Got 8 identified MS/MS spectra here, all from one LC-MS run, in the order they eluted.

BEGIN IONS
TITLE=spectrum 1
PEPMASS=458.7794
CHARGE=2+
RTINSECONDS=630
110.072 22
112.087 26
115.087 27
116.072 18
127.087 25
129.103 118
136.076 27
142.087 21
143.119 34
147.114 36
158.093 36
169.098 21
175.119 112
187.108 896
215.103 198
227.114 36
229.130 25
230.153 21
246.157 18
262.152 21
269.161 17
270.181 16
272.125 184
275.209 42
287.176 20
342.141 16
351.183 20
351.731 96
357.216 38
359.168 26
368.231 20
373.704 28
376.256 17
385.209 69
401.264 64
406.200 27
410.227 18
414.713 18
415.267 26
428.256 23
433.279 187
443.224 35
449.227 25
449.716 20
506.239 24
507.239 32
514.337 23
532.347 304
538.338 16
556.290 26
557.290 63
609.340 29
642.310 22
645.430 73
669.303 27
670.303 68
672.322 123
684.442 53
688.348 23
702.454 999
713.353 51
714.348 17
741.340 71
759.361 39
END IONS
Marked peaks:
147.11 → y1 +K
275.21 → y2 +K
376.26 → y3 +T
433.28 → y4 +G
532.35 → y5 +V
645.43 → y6 +L
702.45 → y7 +G
351.73 → y7 2+
401.26 → y8 2+ +V
215.10 → b2 +DV
272.13 → b3 +G
385.21 → b4 +L
129.10 → y1-H2O
415.27 → y4-H2O
514.34 → y5-H2O
684.44 → y7-H2O
187.11 → a2
357.22 → a4
230.15 → internal-TK
270.18 → internal-VGL
Peptide call: DVGLVGTKK
Probability: 0.99
Protein match: Sulfite reductase, assimilatory-type (DVU_1597, Q05805)
Probably co-isolated: SRDFYAR, charge 2, m/z 457.73; its peaks: y1 175.12, y2 246.16, b3 359.17, b4 506.24, y4 556.29, b5 669.30

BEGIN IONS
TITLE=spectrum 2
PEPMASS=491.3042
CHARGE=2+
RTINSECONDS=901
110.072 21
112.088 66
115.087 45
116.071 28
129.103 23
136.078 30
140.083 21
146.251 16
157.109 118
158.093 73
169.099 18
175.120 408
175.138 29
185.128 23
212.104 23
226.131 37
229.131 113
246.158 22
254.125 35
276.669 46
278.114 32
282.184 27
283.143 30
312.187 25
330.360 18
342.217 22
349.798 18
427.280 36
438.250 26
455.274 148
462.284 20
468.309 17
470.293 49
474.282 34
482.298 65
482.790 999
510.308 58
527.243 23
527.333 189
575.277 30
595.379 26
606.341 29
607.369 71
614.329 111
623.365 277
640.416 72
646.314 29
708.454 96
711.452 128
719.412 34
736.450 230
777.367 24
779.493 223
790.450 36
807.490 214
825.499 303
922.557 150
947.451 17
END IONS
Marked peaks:
175.12 → y1 +R
246.16 → y2 +A
527.33 → y5 +PAL
640.42 → y6 +L
711.45 → y7 +A
825.50 → y8 +N
455.27 → b4
276.67 → b5 2+ +P
623.37 → b6 +A
312.19 → b6 2+
736.45 → b7 +L
807.49 → b8 +A
157.11 → y1-H2O
158.09 → y1-NH3
229.13 → y2-NH3
342.22 → y3-NH3
510.31 → y5-NH3
254.13 → b2-NH3
438.25 → b4-NH3
606.34 → b6-NH3
427.28 → a4
708.45 → a7
779.49 → a8
482.30 → prec-H2O 2+
482.79 → prec-NH3 2+
169.10 → internal-PA
185.13 → internal-AL
282.18 → internal-ALP
112.09 → immonium R-NH3
Peptide call: RNALPALAR
Probability: 0.99
Protein match: Glycolate oxidase, subunit GlcD (glcD, Q726S9)

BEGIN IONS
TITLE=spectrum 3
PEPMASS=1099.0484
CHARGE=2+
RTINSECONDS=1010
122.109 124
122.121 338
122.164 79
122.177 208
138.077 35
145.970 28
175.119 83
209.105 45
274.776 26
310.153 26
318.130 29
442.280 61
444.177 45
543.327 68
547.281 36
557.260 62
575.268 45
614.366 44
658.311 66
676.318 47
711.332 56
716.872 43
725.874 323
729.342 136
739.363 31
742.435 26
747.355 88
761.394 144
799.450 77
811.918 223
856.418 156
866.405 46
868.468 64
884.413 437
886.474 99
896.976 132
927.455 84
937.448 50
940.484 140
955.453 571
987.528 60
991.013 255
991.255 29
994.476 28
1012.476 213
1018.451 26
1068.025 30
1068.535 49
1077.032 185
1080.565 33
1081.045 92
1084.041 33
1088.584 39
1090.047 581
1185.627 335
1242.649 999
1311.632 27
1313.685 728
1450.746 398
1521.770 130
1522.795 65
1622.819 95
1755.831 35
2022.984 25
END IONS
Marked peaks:
175.12 → y1 +R
442.28 → y4 +GPL
543.33 → y5 +T
614.37 → y6 +A
799.45 → y9 +GGA
886.47 → y10 +S
987.53 → y11 +T
1088.58 → y12 +T
1185.63 → y13 +P
1242.65 → y14 +G
1313.69 → y15 +A
1450.75 → y16 +H
725.87 → y16 2+
1521.77 → y17 +A
761.39 → y17 2+
1622.82 → y18 +T
811.92 → y18 2+
940.48 → y21 2+ +TGV
991.01 → y22 2+ +T
318.13 → b3 +SET
575.27 → b6 +TGV
676.32 → b7 +T
747.36 → b8 +A
884.41 → b9 +H
955.45 → b10 +A
1012.48 → b11 +G
1311.63 → b14 +PTT
1755.83 → b20
2022.98 → b23 +GPL
868.47 → y10-H2O
716.87 → y16-H2O 2+
557.26 → b6-H2O
658.31 → b7-H2O
729.34 → b8-H2O
866.41 → b9-H2O
937.45 → b10-H2O
856.42 → a9
927.46 → a10
1090.05 → prec-H2O 2+
209.11 → internal-AH
310.15 → internal-TAH
Peptide call: SETTGVTAHAGPTTSGGAATGPLR
Probability: 0.99
Protein match: Spore protein YkvP/CgeB glycosyl transferase-like domain-containing protein (Dvul_1614, A0A0H3A8J7)

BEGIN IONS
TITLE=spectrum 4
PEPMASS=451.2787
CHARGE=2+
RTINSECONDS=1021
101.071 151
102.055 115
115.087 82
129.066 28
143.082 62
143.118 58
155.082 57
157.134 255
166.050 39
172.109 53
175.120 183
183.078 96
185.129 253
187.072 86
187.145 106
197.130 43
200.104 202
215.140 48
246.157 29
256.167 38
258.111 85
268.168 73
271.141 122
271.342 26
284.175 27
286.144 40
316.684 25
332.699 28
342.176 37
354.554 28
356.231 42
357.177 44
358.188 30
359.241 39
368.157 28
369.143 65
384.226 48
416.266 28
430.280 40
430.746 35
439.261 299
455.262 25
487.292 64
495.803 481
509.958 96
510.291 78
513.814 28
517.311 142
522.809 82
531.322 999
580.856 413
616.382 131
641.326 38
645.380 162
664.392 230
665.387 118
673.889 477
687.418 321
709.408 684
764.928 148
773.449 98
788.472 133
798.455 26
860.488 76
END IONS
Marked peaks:
175.12 → y1 +R
416.27 → y3 +LQ
517.31 → y4 +T
616.38 → y5 +V
687.42 → y6 +A
788.47 → y7 +T
215.14 → b2 +LT
197.13 → b2-H2O
268.17 → b3-H2O
187.15 → a2
101.07 → immonium Q
Peptide call: LTAVTLQR
Probability: 0.90
Protein match: Glutamate synthase, small subunit (gltA, Q728X6)
Probably co-isolated: IAAQAGEVALGRPHALAR, charge 4, m/z 451.01; its peaks: b2 185.13, y2 246.16, b3 256.17, y3 359.24, b4 384.23, y4 430.28, b5 455.26, b7 641.33, y6 664.39

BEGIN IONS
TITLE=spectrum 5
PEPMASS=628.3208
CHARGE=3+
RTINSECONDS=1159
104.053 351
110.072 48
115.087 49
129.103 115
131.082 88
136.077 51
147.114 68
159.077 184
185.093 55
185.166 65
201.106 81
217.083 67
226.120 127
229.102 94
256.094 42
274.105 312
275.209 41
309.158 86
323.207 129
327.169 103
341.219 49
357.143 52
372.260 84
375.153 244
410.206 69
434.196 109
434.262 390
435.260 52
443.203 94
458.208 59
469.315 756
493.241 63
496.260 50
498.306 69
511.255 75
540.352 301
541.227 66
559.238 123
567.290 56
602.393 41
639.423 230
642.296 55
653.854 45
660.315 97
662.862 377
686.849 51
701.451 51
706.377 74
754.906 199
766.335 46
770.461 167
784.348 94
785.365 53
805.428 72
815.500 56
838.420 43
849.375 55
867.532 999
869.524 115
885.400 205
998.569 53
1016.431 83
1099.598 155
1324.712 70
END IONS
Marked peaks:
147.11 → y1 +K
275.21 → y2 +K
372.26 → y3 +P
469.32 → y4 +P
540.35 → y5 +A
639.42 → y6 +V
770.46 → y7 +M
434.26 → y8 2+ +P
1099.60 → y10 +TM
1324.71 → y12 +PQ
662.86 → y12 2+
706.38 → y13 2+ +S
754.91 → y14 2+ +P
805.43 → y15 2+ +T
159.08 → b2 +TG
274.11 → b3 +D
375.15 → b4 +T
559.24 → b6 +PS
784.35 → b8 +PQ
885.40 → b9 +T
1016.43 → b10 +M
129.10 → y1-H2O
653.85 → y12-H2O 2+
256.09 → b3-H2O
357.14 → b4-H2O
541.23 → b6-H2O
766.34 → b8-H2O
131.08 → a2
185.09 → internal-PS
201.11 → internal-MP-CO
217.08 → internal-DT
226.12 → internal-PQ
229.10 → internal-MP
309.16 → internal-PQT-H2O
323.21 → internal-PPK
327.17 → internal-PQT
410.21 → internal-PSPQ
458.21 → internal-PQTM
496.26 → internal-PMVAP
511.26 → internal-PSPQT
642.30 → internal-PSPQTM
104.05 → immonium M
Peptide call: TGDTPSPQTMPMVAPPKK
Probability: 0.99
Protein match: EF hand domain protein (DVU_2411, Q729E0)

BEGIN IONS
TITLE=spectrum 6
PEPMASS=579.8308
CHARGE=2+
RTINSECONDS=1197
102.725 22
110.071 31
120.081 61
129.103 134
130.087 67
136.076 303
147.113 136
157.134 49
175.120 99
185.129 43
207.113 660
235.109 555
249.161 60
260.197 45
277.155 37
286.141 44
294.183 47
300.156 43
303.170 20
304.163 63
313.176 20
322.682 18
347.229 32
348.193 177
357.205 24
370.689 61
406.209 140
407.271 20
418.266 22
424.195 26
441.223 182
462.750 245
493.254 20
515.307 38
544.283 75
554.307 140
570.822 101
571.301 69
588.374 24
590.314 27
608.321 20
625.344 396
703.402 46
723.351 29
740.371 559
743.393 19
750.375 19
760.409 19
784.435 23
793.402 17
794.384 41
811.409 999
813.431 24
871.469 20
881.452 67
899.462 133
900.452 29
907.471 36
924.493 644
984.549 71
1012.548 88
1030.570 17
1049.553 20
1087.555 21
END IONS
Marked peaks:
147.11 → y1 +K
260.20 → y2 +L
347.23 → y3 +S
418.27 → y4 +A
588.37 → y6 +GI
703.40 → y7 +D
515.31 → y10 2+ +GRL
899.46 → b9
1012.55 → b10 +L
129.10 → y1-H2O
130.09 → y1-NH3
881.45 → b9-H2O
441.22 → b9-H2O 2+
871.47 → a9
984.55 → a10
570.82 → prec-H2O 2+
Peptide call: EGRLDGIASLK
Probability: 0.90
Protein match: ADP-L-glycero-D-manno-heptose-6-epimerase (hldD, Q72ET7)
Probably co-isolated: AYLADALHER, charge 2, m/z 579.80; its peaks: y1 175.12, b2 235.11, y2 304.16, b3 348.19, y4 554.31, y5 625.34, y6 740.37, y7 811.41, y8 924.49, y9 1087.56

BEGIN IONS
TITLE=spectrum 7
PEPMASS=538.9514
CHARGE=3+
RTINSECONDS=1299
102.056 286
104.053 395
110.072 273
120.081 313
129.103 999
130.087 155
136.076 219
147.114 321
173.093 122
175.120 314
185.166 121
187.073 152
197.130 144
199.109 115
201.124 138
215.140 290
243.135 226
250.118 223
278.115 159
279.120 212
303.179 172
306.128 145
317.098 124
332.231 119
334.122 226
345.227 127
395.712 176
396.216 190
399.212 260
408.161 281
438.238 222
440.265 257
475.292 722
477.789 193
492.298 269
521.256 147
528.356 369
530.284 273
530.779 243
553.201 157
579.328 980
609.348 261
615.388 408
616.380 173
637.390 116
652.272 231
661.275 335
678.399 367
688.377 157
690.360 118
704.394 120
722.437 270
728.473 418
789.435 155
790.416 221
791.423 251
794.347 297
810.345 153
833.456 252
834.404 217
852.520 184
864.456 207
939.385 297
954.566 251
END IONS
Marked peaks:
147.11 → y1 +K
332.23 → y3 +GK
528.36 → y5 +PV
615.39 → y6 +S
728.47 → y7 +L
954.57 → y9 +PE
477.79 → y9 2+
334.12 → b2 +M(ox)W
661.28 → b5 +VNN
129.10 → y1-H2O
130.09 → y1-NH3
306.13 → a2
102.06 → immonium E
104.05 → immonium M
Peptide call: M(ox)WVNNPELSPVGKK
Probability: 0.99
Protein match: Periplasmic [NiFe] hydrogenase large subunit (hysA, Q72AS3)
Probably co-isolated: GGHEGDVTGEVSFVAR, charge 3, m/z 539.60; its peaks: y1 175.12, y3 345.23, y4 492.30, b6 553.20, y5 579.33, b7 652.27, y6 678.40, b9 810.35, b10 939.39

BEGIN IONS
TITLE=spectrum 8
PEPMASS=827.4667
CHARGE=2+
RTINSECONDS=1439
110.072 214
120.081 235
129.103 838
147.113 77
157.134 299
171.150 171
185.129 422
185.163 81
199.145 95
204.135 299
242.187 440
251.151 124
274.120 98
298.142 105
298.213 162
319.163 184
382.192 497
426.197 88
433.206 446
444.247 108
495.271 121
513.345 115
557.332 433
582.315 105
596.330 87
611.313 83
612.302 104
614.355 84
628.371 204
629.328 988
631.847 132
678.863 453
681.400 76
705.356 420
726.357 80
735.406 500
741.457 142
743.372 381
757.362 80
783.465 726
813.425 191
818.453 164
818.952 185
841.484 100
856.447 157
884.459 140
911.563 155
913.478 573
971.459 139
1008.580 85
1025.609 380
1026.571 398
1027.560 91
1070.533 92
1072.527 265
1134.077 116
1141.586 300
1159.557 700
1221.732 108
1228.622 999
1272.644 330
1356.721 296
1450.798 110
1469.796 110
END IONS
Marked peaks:
147.11 → y1 +K
204.14 → y2 +G
319.16 → y3 +D
433.21 → y4 +N
629.33 → y6 +PV
743.37 → y7 +N
856.45 → y8 +L
913.48 → y9 +G
1026.57 → y10 +L
1141.59 → y11 +D
1228.62 → y12 +S
1356.72 → y13 +K
678.86 → y13 2+
1469.80 → y14 +L
735.41 → y14 2+
185.13 → b2 +AI
298.21 → b3 +L
513.35 → b5 +KS
628.37 → b6 +D
741.46 → b7 +L
911.56 → b9 +GL
1025.61 → b10 +N
1221.73 → b12 +PV
1450.80 → b14 +ND
129.10 → y1-H2O
611.31 → y6-H2O
612.30 → y6-NH3
1008.58 → b10-NH3
157.13 → a2
818.45 → prec-H2O 2+
818.95 → prec-NH3 2+
242.19 → internal-LK
444.25 → internal-LKSD
Peptide call: AILKSDLGLNPVNDGK
Probability: 0.99
Protein match: Ribosome-recycling factor (frr, Q72DQ9)
Probably co-isolated: MLHLSGMAGVENAPAR, charge 2, m/z 827.42; its peaks: b3 382.19, y8 813.43, y9 884.46, y11 1072.53, y12 1159.56, y13 1272.64

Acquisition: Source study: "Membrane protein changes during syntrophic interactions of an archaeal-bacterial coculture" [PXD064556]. Species in the dataset: Nitratidesulfovibrio vulgaris str. Hildenborough and Methanococcus maripaludis S2. Stationary-phase cells pelleted, washed, sonicated in Tris; 100 µg protein reduced, alkylated and trypsin-digested by protein aggregation capture; peptides analysed by EASY nanoLC1000 with Orbitrap Exploris 480 MS/MS, label-free. The digesting enzyme was trypsin. MS instrument: Orbitrap Exploris 480 | fragmentation: HCD.